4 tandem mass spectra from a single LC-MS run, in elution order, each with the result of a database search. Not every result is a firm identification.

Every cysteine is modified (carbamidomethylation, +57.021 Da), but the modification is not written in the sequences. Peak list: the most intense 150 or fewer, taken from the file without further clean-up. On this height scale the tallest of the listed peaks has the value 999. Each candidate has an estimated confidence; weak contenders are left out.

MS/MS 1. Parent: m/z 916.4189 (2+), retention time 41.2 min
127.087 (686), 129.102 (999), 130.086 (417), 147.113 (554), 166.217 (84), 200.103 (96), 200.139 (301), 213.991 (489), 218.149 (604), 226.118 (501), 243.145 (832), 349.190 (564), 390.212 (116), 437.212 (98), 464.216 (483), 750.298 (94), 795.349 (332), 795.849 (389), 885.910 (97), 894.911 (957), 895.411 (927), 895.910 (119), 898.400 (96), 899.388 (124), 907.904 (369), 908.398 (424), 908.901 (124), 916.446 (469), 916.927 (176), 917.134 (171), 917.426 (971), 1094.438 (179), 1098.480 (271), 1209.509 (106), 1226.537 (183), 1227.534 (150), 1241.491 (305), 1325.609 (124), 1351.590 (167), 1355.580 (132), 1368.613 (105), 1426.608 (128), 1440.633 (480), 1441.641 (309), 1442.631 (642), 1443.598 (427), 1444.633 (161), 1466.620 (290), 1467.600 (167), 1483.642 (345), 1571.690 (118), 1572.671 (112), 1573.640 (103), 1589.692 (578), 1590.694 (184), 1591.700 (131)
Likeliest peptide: AK(carb)FSEQAERYDDMAK - 75%; else (carb)-AKFSEQAERYDDMAK - 15%
The doubt is over which residue is modified.
Species: Dreissena polymorpha
Peak labels, taking the likeliest candidate: {"129.102": "y1-H2O", "130.086": "y1-NH3", "147.113": "y1", "200.103": "int. QA", "200.139": "y2-H2O", "218.149": "y2", "226.118": "b2-NH3", "243.145": "b2", "349.190": "y3", "390.212": "b3", "464.216": "y4", "795.349": "y13^2", "795.849": "y13^2 13C", "898.400": "y7", "907.904": "p-NH3^2", "908.398": "p-NH3^2 13C", "908.901": "p-NH3^2 13C2", "1098.480": "y9", "1209.509": "y10-NH3", "1226.537": "y10", "1227.534": "y10 13C", "1351.590": "b11-NH3", "1355.580": "y11", "1368.613": "b11", "1442.631": "y12", "1466.620": "b12-NH3", "1483.642": "b12", "1571.690": "y13-H2O", "1572.671": "y13-NH3", "1589.692": "y13", "1590.694": "y13 13C", "1591.700": "y13 13C2"}

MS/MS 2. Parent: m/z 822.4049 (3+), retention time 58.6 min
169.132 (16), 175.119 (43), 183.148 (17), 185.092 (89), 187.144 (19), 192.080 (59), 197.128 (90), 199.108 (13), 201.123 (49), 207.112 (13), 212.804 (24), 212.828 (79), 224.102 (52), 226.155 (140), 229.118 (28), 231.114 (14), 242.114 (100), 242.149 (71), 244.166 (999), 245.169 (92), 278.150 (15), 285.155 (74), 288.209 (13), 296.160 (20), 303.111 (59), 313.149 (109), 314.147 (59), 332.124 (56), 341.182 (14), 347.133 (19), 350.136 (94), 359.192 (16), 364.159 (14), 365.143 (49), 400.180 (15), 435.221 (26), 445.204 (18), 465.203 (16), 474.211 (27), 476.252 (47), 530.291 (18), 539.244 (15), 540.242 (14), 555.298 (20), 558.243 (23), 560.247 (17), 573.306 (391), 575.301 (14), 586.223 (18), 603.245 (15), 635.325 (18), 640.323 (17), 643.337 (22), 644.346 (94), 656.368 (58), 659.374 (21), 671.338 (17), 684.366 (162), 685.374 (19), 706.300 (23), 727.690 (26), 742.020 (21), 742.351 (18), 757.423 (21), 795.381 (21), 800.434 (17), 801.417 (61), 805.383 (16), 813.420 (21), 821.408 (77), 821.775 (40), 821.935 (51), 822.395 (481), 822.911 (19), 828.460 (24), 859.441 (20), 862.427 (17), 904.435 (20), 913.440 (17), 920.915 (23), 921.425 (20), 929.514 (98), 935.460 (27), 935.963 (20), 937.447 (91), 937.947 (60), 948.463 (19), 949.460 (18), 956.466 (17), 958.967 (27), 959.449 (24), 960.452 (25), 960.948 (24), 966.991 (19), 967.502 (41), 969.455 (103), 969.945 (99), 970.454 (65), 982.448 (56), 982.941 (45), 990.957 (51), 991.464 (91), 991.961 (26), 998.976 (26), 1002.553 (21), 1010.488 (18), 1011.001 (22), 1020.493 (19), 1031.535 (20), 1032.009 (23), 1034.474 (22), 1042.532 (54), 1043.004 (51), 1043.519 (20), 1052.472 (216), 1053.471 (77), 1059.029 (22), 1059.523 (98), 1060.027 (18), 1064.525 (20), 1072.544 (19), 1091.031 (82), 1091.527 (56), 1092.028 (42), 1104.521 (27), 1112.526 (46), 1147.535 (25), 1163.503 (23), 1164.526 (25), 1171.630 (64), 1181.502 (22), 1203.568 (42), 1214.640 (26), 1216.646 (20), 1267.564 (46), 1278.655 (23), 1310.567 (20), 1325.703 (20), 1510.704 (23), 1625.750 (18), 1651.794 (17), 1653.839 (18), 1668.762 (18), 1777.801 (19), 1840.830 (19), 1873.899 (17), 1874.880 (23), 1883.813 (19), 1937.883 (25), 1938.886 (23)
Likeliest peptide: AAVPSGASTGIYEALEM(ox)RDK(carb)DPK - 40%; else something unlisted - 60%
Peak labels: {"224.102": "int. PSG-H2O", "226.155": "y2-H2O", "242.114": "int. PSG", "242.149": "b3", "244.166": "y2", "245.169": "y2 13C", "313.149": "int. PSGA", "341.182": "y3-H2O", "359.192": "y3", "400.180": "int. PSGAS", "435.221": "int. TGIY", "530.291": "y4", "539.244": "y8^2", "742.020": "y20^3", "742.351": "y20^3 13C", "801.417": "y6", "862.427": "y14^2", "904.435": "y15-NH3^2", "948.463": "y7", "949.460": "y7 13C", "956.466": "y16^2", "959.449": "b19-H2O^2", "1020.493": "y18^2", "1112.526": "y20^2"}

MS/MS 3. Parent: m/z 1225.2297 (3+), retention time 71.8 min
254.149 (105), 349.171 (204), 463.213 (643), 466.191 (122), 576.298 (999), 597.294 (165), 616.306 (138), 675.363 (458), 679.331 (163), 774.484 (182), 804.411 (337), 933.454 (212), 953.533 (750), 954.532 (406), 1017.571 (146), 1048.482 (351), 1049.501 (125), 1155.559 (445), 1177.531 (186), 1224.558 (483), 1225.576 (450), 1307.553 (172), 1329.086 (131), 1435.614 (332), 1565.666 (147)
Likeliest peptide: GTIEDVPKLPPLQGADAM(ox)EEEEEEDEEVLNDSK at M+2 - 85%; else something unlisted - 15%
Chemical formula: C153H243N37O65S | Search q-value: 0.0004 | Species: Dreissena polymorpha
Peak labels: {"254.149": "b3-H2O", "349.171": "y3", "463.213": "y4", "576.298": "y5", "597.294": "b6-H2O", "675.363": "y6", "804.411": "y7", "933.454": "y8", "953.533": "b9", "954.532": "b9 13C", "1048.482": "y9", "1177.531": "y10", "1224.558": "p^3", "1435.614": "y12"}

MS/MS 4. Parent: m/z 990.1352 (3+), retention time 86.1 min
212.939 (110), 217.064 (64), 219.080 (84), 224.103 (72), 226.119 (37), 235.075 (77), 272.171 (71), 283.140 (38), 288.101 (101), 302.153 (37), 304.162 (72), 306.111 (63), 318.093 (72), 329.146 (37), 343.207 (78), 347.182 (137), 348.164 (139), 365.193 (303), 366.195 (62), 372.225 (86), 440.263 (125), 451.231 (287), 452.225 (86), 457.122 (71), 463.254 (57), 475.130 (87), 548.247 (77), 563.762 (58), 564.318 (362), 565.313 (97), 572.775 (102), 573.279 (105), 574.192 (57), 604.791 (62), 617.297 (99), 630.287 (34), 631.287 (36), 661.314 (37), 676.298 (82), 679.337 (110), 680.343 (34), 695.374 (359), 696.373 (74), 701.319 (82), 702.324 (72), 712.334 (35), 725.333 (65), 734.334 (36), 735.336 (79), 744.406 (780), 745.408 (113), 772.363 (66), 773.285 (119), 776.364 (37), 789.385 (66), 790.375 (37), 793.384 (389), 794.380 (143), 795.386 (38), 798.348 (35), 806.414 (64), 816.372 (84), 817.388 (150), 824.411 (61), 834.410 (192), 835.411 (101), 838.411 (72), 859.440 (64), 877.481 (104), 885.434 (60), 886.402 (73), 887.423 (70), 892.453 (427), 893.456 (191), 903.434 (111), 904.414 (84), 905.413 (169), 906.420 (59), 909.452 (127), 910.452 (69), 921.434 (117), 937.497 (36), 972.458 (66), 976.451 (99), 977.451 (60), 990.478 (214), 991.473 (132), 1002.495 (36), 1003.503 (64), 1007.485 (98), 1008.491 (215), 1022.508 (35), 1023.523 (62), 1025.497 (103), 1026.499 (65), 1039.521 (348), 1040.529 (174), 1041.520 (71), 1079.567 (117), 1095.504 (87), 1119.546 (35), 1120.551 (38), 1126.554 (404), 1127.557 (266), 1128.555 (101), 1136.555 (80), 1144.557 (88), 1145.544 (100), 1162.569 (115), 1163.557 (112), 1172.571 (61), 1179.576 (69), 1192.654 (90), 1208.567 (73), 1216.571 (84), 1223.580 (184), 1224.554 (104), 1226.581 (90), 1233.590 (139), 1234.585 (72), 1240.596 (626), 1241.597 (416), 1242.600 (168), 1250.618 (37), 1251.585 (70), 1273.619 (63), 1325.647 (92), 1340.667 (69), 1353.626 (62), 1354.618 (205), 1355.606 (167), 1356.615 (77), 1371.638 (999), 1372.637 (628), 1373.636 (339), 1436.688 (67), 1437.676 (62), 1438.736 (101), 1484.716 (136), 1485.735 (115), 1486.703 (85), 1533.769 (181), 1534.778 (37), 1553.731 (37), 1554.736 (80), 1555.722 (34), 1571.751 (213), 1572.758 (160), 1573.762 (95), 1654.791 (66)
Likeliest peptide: no peptide assigned

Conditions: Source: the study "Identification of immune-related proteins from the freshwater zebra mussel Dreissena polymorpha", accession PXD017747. The biological material was derived from Dreissena polymorpha. Hemolymph centrifuged into hemocytes (Tri-reagent extraction) and plasma (acetone precipitation); short SDS-PAGE migration, single band, trypsin digestion; nanoLC C18 90 min gradient, Q Exactive HF data-dependent Top20, spectral counting. Peptides were produced with trypsin as the protease. The data come from Q Exactive HF.